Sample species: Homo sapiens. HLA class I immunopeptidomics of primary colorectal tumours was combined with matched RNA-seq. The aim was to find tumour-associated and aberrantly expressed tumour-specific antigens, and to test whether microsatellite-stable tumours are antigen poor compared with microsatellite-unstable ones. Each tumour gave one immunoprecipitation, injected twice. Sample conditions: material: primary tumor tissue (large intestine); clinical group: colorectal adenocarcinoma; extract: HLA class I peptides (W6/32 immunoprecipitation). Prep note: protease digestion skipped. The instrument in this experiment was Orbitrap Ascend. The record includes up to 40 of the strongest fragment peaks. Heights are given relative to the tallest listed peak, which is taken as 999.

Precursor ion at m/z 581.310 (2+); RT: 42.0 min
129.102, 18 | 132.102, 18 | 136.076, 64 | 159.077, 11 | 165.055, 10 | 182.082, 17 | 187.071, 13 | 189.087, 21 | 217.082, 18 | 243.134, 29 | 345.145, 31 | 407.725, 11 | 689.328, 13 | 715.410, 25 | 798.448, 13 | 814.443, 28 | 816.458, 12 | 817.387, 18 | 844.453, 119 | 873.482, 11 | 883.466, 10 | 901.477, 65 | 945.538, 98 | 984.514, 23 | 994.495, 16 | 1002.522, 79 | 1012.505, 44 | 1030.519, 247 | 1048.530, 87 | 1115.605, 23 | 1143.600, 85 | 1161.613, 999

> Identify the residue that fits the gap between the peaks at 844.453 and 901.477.
The two peaks differ by 57.024; this matches glycine (G), residue mass 57.021.

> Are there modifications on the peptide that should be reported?
No modification to report.

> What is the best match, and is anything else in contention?
SEKRTLEGEL 0.99

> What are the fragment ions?
1161.61 parent; 1030.52 b9; 844.45 b7; 945.54 y8; 1002.52 a9; 901.48 b8; 1012.51 b9-H2O; 243.13 y2-H2O; 715.41 b6; 189.09 a2; 132.10 y1; 217.08 b2; 816.46 a7; 873.48 a8; 883.47 b8-H2O

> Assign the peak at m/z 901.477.
For m/z 901.477, the assignment is b8: the first 8 residues (SEKRTLEG), charge 1+.

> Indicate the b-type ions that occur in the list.
b2, b6, b7, b8 and b9.